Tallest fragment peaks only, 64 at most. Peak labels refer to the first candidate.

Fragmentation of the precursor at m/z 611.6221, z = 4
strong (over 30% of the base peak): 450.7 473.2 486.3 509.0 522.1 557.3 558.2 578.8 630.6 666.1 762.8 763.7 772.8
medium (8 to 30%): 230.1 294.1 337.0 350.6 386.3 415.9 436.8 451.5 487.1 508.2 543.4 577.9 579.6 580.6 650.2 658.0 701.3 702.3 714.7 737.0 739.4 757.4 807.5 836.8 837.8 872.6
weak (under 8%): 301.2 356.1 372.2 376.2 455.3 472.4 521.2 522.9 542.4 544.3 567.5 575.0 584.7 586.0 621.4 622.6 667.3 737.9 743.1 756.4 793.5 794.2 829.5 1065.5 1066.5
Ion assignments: y(1) (376.2); y(2) (473.2); y(3) 2+ (415.9); y(5) 2+ (509.0); y(8) 2+ (630.6); y(9) 2+ (666.1); y(10) 2+ (701.3); y(11) 2+ (737.0); y(12) 2+ (772.8); y(13) 2+ (836.8); b(1) 2+ (294.1); b(3) 2+ (386.3); b(4) 2+ (450.7); b(5) 2+ (486.3); b(6) 2+ (522.1); b(7) 2+ (557.3); b(10) 2+ (650.2); b(11) 2+ (714.7); b(12) 2+ (743.1); b(13) 2+ (807.5); b(14) 3+ (658.0); y(2)-H2O (455.3); y(14) 2+ or a(4) (872.6)
Peptide call: [TMT6plex]-K[TMT6plex]LAEAAAAGGEGEK[TMT6plex]PK[TMT6plex], probability 99%
Chemical formula: C97[13C]16H191N23[15N]4O31
Mass error: -1.0 ppm
Bonds covered: 13 of 15
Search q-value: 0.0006

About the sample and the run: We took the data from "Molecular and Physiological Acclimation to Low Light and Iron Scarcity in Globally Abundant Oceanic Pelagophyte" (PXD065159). Source organism: Pelagomonas calceolata. Sample conditions: strain: CCMP1756; material: cells; medium: Aquil synthetic seawater; mixed conditions: iron replete, deplete and resupply at high and low light, day and night, plus pooled reference; fraction: 4. Protease used: trypsin. Spectra from LTQ Orbitrap Velos, fragmentation method CID. Fragment masses are of low resolution, good to about 0.5 m/z.